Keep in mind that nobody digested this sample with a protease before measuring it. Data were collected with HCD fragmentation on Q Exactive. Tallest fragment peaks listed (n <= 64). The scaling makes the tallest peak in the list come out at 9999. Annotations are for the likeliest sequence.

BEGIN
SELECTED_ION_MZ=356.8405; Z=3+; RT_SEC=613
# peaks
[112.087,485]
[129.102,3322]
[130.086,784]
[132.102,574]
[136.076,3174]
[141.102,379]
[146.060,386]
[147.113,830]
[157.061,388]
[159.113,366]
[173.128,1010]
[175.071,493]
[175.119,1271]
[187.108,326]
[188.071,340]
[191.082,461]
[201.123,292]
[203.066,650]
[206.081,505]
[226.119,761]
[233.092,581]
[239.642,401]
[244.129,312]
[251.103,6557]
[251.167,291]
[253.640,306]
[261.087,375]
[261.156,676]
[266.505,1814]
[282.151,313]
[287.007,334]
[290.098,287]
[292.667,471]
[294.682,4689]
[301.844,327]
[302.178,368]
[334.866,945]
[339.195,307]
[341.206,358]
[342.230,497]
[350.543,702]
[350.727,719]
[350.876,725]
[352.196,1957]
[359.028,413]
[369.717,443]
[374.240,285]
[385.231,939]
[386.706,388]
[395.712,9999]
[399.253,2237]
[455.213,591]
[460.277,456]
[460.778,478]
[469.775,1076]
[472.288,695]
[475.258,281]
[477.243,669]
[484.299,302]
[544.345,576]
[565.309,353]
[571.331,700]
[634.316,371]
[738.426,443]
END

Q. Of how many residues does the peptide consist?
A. Length: 9 residues.

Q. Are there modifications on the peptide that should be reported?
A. No.

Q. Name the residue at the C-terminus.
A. That is arginine (R).

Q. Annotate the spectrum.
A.
395.712,y7^2
251.103,a2
294.682,y5^2
136.076,imm. Y
352.196,y6^2
175.119,y1
385.231,y3-17
571.331,y5-17
477.243,y8^2
203.066,SD internal
175.071,SD-28 internal
112.087,imm. R-17
386.706,y7-18^2
261.087,b2-18
159.113,SV-28 internal
187.108,SV internal
484.299,y4-17
251.167,y4^2
290.098,SDS internal

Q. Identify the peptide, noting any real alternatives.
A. DYSDSVARR 0.99

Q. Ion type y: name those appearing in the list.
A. y1, y4, y5, y6, y7 and y8.

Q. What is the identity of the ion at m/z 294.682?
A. The ion y5^2 accounts for m/z 294.682: the last 5 residues (SVARR), charge 2+.